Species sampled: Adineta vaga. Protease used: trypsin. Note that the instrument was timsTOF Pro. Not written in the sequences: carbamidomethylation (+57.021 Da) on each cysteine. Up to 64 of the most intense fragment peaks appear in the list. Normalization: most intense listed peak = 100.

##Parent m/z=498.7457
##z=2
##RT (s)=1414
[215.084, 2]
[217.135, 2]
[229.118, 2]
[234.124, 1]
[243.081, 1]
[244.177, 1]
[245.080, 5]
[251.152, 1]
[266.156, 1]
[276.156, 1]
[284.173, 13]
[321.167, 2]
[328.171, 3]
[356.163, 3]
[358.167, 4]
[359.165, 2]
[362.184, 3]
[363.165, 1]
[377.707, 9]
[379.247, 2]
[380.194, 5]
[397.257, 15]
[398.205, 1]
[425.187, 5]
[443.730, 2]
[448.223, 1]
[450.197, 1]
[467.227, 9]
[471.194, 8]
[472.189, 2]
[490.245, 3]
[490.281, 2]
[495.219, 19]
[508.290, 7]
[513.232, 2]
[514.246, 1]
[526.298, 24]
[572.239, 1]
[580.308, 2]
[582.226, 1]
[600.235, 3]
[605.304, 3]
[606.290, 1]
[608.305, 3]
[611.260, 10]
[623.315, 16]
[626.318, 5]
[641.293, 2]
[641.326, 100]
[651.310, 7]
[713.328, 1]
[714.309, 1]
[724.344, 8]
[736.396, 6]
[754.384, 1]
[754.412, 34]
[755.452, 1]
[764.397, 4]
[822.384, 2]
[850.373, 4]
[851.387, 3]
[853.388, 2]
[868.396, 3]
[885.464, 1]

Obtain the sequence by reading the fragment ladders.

Precursor record: m/z 498.7457 | charge 2+ | neutral mass 995.477 Da.

From the C-terminus, the y series, with water plus one proton (19.018) as its origin:
y2 284.173: +265.155 = a gap, perhaps H + K
y3 397.257: +113.084 = L/I
y4 526.298: +129.041 = E
y5 641.326: +115.028 = D
y6 754.412: +113.086 = L/I
y7 885.464: +131.052 = M
From the final y ion to the whole peptide (MH+): 111.02 = a gap that this step does not resolve

b ladder as read from the N-terminus, with a proton (1.007) as the base:
b(n) 243.081: +242.074 = a gap that this step does not resolve
b(n) 356.163: +113.082 = L/I
b(n) 471.194: +115.031 = D
b(n) 600.235: +129.041 = E
b(n) 713.328: +113.093 = L/I
b(n) 850.373: +137.045 = H
Last b ion to whole peptide (MH+, less water): 128.10 = K

These steps get as far as {111.02}MLDELHK, leaving the gaps open. Mass does not tell L from I, so L stands for either.

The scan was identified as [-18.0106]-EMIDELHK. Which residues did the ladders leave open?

[-18.0106]-E accounts for the 111.02 gap (calc. 111.032).
Peptide mass: 995.475 Da (calculated).

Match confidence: 90%
Annotation:
ion	m/z
y2	284.173
y3	397.257
y4	526.298
y5	641.326
y5++	321.167
y6	754.412
y6++	377.707
y7	885.464
b2	243.081
b3	356.163
b4	471.194
b5	600.235
b6	713.328
b7	850.373
y3-H2O	379.247
y4-H2O	508.290
y5-H2O	623.315
y6-H2O	736.396
b5-H2O	582.226
a2	215.084
a3	328.171
a5	572.239
a7	822.384
internal ID	229.118
internal DE	245.080
internal LH	251.152
internal ELH-H2O	362.184
internal ELH	380.194
internal DELH	495.219